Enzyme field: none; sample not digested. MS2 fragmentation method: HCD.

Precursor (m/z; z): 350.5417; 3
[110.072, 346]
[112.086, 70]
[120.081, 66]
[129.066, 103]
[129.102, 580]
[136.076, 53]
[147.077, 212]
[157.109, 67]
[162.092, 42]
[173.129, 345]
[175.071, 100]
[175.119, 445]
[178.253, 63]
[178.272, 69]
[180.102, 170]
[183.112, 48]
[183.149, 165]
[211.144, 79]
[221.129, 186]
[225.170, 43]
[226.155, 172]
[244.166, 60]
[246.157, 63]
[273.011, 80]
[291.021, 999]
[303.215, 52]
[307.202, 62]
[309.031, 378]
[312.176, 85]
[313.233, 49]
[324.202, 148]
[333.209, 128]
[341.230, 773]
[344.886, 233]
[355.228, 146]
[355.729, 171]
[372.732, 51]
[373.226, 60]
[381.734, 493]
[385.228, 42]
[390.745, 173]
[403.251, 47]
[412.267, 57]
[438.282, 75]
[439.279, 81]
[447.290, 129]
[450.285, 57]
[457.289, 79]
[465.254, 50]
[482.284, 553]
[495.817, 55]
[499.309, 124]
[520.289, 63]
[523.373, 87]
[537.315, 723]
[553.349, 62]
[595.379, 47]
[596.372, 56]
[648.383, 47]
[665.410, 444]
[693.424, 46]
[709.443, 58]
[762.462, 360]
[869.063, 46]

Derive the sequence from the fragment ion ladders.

The precursor at m/z 350.5417 with charge 3+ has a neutral mass of 1048.603 Da.

Start at 19.018 (water plus a proton) and follow the y series from the C-terminus:
y1 175.119: +156.101 = R
y2 303.215: +128.096 = K
y3 450.285: +147.070 = F
y4 537.315: +87.030 = S
y5 665.410: +128.095 = K
y6 762.462: +97.052 = P
Last y ion to whole peptide (MH+): 287.15 = perhaps M + R (order unknown)

Reading, N- to C-terminus: {287.15}PKSFKR (unresolved stretches are given as masses).

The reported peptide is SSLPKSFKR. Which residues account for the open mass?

287.15: SSL, 287.148 by calculation
Total: 1048.603 Da calculated, 1048.603 Da from the precursor.

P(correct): 0.99
Peak labels: y4 (537.315), y6^2 (381.734), y1 (175.119), y5 (665.410), y6 (762.462), a2 (147.077), y5-H2O^2 (324.202), y5^2 (333.209), b2 (175.071), y7^2 (438.282), imm R-NH3 (112.086), y1-H2O (157.109), imm F (120.081), y4-NH3 (520.289), y6-NH3^2 (373.226), y3 (450.285), y2 (303.215), y6-H2O^2 (372.732), y5-NH3 (648.383)